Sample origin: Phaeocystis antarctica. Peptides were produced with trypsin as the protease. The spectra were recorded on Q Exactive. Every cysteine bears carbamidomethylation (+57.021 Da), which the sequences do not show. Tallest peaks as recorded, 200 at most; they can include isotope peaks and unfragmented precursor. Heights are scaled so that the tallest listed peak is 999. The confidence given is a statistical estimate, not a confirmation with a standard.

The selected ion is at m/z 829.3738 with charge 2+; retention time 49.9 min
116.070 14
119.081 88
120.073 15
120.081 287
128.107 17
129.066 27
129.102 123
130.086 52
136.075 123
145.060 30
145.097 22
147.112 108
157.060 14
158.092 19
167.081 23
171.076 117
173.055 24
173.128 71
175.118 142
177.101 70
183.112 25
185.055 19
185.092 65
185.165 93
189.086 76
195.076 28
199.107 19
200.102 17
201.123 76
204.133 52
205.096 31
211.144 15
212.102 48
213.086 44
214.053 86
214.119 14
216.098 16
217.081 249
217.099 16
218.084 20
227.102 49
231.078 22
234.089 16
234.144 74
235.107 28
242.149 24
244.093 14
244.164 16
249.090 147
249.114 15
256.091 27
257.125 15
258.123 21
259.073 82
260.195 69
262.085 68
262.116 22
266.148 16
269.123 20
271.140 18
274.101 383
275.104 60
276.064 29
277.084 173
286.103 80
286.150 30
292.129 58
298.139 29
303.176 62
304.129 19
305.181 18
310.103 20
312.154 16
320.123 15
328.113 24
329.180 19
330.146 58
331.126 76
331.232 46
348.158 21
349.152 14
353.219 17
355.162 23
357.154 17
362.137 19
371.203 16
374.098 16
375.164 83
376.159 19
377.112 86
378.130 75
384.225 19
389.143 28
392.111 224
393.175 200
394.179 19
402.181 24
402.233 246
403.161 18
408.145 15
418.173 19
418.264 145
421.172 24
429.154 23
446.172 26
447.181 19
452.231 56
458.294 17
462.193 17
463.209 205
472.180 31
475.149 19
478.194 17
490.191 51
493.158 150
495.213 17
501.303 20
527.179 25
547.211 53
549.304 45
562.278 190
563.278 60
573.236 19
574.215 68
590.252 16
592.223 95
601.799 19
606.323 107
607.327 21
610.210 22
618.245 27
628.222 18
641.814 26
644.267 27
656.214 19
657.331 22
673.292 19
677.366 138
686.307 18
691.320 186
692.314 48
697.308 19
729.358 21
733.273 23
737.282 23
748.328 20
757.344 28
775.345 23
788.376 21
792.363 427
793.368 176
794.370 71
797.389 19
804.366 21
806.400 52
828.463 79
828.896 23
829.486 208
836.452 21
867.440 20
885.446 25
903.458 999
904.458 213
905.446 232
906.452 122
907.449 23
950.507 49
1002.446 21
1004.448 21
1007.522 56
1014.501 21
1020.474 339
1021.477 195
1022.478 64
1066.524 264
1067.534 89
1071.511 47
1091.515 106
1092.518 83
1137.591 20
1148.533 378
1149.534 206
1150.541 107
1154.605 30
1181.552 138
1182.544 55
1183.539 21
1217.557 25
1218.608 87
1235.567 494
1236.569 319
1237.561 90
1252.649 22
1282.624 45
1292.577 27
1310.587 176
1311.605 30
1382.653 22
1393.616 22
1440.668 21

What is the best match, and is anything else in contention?
VTM(ox)EDYPEAGMSALK (0.99)

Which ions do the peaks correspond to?
ion	m/z
y1-H2O	129.102
y1-NH3	130.086
Y immonium	136.075
y1	147.112
a2	173.128
b2-H2O	183.112
b2	201.123
y2	260.195
internal-PEA	298.139
b3-H2O	330.146
y3	331.232
b3	348.158
internal-PEAG	355.162
internal-M(ox)ED-H2O	374.098
internal-TM(ox)E	378.130
internal-M(ox)ED	392.111
y4	418.264
y9++	452.231
internal-TM(ox)ED	493.158
y5	549.304
b5-H2O	574.215
b5	592.223
y6	606.323
y6 M+1	607.327
y7	677.366
b6-H2O	737.282
y8	806.400
y9-H2O	885.446
y9	903.458
y9 M+1	904.458
y10	1066.524
y10 M+1	1067.534
y11	1181.552
y12-H2O	1292.577
y12	1310.587
y13-CH4SO	1393.616